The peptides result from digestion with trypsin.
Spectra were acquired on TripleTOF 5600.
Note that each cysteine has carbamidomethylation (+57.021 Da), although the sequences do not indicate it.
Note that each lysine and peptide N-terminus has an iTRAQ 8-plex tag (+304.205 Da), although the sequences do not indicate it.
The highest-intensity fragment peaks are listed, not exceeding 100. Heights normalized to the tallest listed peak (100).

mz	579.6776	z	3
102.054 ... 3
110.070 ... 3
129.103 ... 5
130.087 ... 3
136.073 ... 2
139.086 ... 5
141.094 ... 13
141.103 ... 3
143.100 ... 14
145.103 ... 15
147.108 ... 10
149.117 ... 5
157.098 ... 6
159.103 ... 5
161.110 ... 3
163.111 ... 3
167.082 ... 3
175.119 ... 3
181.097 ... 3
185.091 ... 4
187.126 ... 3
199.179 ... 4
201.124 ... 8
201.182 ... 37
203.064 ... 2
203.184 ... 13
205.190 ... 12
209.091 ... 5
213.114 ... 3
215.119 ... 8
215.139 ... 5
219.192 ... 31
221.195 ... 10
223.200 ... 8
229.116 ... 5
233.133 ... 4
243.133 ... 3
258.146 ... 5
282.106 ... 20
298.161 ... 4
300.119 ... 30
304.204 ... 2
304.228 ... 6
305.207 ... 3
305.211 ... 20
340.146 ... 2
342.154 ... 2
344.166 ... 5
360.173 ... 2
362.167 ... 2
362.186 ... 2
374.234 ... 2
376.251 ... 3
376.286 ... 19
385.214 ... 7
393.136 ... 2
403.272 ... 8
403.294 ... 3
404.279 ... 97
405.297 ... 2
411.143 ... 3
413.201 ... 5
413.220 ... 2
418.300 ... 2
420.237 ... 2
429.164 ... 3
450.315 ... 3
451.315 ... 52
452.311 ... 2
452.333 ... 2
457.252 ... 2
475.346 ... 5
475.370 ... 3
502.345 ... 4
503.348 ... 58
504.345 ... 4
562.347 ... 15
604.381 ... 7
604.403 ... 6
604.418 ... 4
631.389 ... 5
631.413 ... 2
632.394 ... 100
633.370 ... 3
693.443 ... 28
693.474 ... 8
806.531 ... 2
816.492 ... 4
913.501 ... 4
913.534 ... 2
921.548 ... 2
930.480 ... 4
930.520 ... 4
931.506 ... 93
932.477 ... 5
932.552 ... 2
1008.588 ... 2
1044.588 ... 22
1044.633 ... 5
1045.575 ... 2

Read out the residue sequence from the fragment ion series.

A precursor at m/z 579.6776 with charge 3+ means a neutral mass of 1736.011 Da.

Take water plus a proton (19.018) as the start and read the y series from the C-terminus:
y1 451.315: +432.297 = K(+304.21)
y3 693.443: +242.128 = perhaps E + L/I (order unknown)
y4 806.531: +113.088 = L/I
y5 921.548: +115.017 = D
y6 1008.588: +87.040 = S
From the last y ion to the whole peptide (MH+): 728.43 = a gap, left open

b ladder from the N-terminus, baseline proton = 1.007:
b1 404.279: +403.272 = V with the terminal +304.21
b2 503.348: +99.069 = V
b3 632.394: +129.046 = E
b5 816.492: +184.098 = perhaps P + S (order unknown)
b6 931.506: +115.014 = D
b7 1044.588: +113.082 = L/I
From the final b ion to the whole peptide (MH+ minus water): 674.42 = a gap, left open

Across the two ladders, b 632.394 to the complement of y 1008.588: 97.04 = P

So far the sequence reads VVEPSDL[242.128]K, with masses in place of the unread parts. Read L as L or I.

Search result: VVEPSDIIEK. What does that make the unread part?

IE weighs 242.127, for the gap of 242.128.
Whole peptide: calculated 1736.018 Da, measured 1736.011.

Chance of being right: 99%
Peaks accounted for: y1+ (451.315), y3+ (693.443), y4+ (806.531), y5+ (921.548), y6+ (1008.588), b1+ (404.279), b2+ (503.348), b3+ (632.394), b5+ (816.492), b6+ (931.506), b7+ (1044.588), y2-H2O+ (562.347), b6-H2O+ (913.501), a1+ (376.286), a2+ (475.346), a3+ (604.403), int(PS-CO) (157.098), int(PS-H2O) (167.082), int(PS) (185.091), int(VE-CO) (201.124), int(SD) (203.064), int(IE-CO) (215.139), int(VE) (229.116), int(IE) (243.133), int(PSD-H2O) (282.106), int(PSD) (300.119), int(VEPS) (413.201), int(EPSD) (429.164), imm E (102.054), intact tag (305.211)